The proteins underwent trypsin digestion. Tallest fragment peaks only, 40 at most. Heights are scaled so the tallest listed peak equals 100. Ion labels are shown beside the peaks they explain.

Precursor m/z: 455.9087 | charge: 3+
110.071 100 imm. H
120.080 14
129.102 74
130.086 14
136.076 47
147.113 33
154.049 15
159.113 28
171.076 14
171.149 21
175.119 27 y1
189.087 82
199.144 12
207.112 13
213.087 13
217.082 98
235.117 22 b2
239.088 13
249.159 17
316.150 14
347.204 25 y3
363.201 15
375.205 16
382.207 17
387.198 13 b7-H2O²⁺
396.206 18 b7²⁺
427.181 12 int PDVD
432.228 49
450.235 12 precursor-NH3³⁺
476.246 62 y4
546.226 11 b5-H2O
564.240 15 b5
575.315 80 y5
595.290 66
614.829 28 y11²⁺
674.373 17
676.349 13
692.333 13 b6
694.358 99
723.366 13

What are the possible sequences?
HPDVDKVVEATR
Assignment confidence: almost certain, 99%
Also possible: n/a